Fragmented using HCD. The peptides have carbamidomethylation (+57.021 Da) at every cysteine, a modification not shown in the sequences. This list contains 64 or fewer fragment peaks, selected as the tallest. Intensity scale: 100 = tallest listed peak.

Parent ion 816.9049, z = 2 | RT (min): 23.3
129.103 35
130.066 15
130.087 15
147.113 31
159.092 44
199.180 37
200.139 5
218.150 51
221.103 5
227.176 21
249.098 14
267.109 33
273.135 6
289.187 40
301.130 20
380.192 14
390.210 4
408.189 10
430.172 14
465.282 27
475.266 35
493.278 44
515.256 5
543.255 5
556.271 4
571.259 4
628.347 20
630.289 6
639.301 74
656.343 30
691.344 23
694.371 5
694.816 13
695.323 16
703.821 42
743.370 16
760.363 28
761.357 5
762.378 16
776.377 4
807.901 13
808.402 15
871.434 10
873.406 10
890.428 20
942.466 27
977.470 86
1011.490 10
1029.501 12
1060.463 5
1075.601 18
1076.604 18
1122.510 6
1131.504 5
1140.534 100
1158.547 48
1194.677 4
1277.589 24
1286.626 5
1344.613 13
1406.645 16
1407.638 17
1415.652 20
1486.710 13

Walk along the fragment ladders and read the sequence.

With a charge of 2+, the precursor at m/z 816.9049 amounts to 1631.795 Da as a neutral molecule.

y-ion ladder, read starting at the C-terminus, from H2O plus a proton (19.018):
y1 147.113: +128.095 = K
y2 218.150: +71.037 = A
y3 289.187: +71.037 = A
y4 475.266: +186.079 = W
y6 691.344: +216.078 = a mass that would fit D + T, or E + S
y7 762.378: +71.034 = A
y8 890.428: +128.050 = Q
y9 977.470: +87.042 = S
y10 1140.534: +163.064 = Y
y11 1277.589: +137.055 = H
y12 1406.645: +129.056 = E
Between the last y ion and the whole peptide (MH+): 226.16 = maybe L/I + L/I

Reading from the N-terminal end, the b series starts at a proton (1.007):
b2 227.176: +226.169 = maybe L/I + L/I
b4 493.278: +266.102 = a mass that would fit E + H
b5 656.343: +163.065 = Y
b6 743.370: +87.027 = S
b7 871.434: +128.064 = Q
b8 942.466: +71.032 = A
b9 1029.501: +87.035 = S
b10 1158.547: +129.046 = E
b11 1344.613: +186.066 = W
b12 1415.652: +71.039 = A
Gap between the last b ion and the whole peptide (MH+, less water): 199.14 = a mass that would fit A + K

Partial sequence: <226.169>EHYSQASEWAAK.

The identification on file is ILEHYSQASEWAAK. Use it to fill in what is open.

226.169 = IL (calculated 226.168)
Calculated mass 1631.794 Da; observed 1631.795 Da.

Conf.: high
Matched peaks:
129.103 y1-H2O
130.087 y1-NH3
147.113 y1
159.092 immonium W
199.180 a2
200.139 y2-H2O
218.150 y2
227.176 b2
249.098 internal EH-H2O
267.109 internal EH
273.135 internal HY-CO
289.187 y3
301.130 internal HY
380.192 internal LEH
430.172 internal EHY
465.282 a4
475.266 y4
493.278 b4
515.256 b9++
543.255 internal LEHY
571.259 b10-NH3++
628.347 a5
630.289 y11-H2O++
639.301 y11++
656.343 b5
691.344 y6
694.816 y12-H2O++
695.323 y12-H2O++ M+1
703.821 y12++
743.370 b6
760.363 y13++
762.378 y7
807.901 precursor-H2O++
808.402 precursor-NH3++
871.434 b7
873.406 y8-NH3
890.428 y8
942.466 b8
977.470 y9
1011.490 b9-H2O
1029.501 b9
1122.510 y10-H2O
1140.534 y10
1158.547 b10
1277.589 y11
1344.613 b11
1406.645 y12
1407.638 y12 M+1
1415.652 b12
1486.710 b13